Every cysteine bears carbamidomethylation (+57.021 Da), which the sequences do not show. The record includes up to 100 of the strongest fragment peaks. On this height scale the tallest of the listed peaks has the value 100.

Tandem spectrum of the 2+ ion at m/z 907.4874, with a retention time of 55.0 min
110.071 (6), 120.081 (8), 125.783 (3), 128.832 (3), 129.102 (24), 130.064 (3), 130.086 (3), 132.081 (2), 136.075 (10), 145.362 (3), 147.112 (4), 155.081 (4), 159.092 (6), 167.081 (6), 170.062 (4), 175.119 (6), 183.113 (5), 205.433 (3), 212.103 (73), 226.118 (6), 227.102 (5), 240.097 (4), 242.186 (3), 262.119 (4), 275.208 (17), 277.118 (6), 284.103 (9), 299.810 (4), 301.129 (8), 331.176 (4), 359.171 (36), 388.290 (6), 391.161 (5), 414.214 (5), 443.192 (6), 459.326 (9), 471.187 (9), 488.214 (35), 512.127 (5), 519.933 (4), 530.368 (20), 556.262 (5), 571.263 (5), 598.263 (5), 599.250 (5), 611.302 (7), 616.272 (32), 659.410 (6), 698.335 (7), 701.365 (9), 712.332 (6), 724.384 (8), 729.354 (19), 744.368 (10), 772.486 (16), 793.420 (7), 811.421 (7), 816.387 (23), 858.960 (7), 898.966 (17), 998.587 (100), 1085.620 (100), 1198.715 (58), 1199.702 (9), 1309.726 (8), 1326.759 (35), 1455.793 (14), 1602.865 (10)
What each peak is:
F immonium	120.081
y1-H2O	129.102
y1-NH3	130.086
y1	147.112
b2	212.103
int PE	227.102
int LK	242.186
int NF	262.119
y2	275.208
int FE	277.118
a3	331.176
b3	359.171
y3	388.290
int NFE	391.161
y4	459.326
b4-NH3	471.187
b4	488.214
y5	530.368
b5-H2O	598.263
b5-NH3	599.250
int PELEAA	611.302
b5	616.272
y6	659.410
a6	701.365
b6-NH3	712.332
b6	729.354
y7	772.486
y14-NH3++	793.420
b7	816.387
y15++	858.960
prec-NH3++	898.966
y9	998.587
y10	1085.620
y11	1198.715
y12-NH3	1309.726
y12	1326.759
y13	1455.793
y14	1602.865
Assignment: PNFEQLSPELEAALKK, near certain, 99%
Formula: C82H132N20O26; Monoisotopic mass: 1812.9622 Da; Bond coverage: 14 of 15; Taxon: Homo sapiens

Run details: The sample derives from Homo sapiens. Method used for fragmentation: HCD.